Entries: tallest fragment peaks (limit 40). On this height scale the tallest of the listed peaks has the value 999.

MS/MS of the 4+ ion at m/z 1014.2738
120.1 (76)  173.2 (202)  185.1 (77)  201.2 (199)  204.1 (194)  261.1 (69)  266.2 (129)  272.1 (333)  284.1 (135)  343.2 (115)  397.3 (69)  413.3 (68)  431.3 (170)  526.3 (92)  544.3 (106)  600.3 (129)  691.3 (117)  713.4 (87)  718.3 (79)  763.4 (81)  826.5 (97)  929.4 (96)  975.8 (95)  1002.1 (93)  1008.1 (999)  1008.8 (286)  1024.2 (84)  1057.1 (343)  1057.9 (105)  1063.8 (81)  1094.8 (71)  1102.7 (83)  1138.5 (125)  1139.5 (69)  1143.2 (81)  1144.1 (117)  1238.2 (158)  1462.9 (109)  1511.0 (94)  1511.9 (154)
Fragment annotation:
| m/z | ion |
|---|---|
| 600.3 | y5 |
| 763.4 | y6 |
| 1138.5 | y9 |
| 1063.8 | y19^2 |
| 1511.0 | y27^2 |
| 1143.2 | y30^3 |
| 272.1 | b3 |
| 343.2 | b4 |
| 1008.1 | b19^2 |
| 1102.7 | a11 |
| 120.1 | F immonium |
| 1139.5 | y9 iso1 |
What it could be:
1) TVAAPSVFIFPPSDEQLKSGTASVVC(+57.02)LLNNFYPREAK with an M+1 precursor, probability 65%
2) TVAAPSVFIFPPSDEQ(+0.98)LKSGTASVVC(+57.02)LLNNFYPREAK, probability 10%
3) TVAAPSVFIFPPSDEQLKSGTASVVC(+57.02)LLN(+0.98)NFYPREAK, probability 5%
Neutral mass: 4053.066 Da (M+1 peak)

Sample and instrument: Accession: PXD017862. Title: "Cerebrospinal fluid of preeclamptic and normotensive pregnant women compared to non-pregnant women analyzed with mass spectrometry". Sample origin: Homo sapiens. Sample conditions: material: cerebrospinal fluid; clinical group: non-pregnant. Digestion was done with trypsin. Run on Orbitrap Fusion Lumos, fragmented with HCD. The fragment scans are low resolution (about ±0.5 m/z).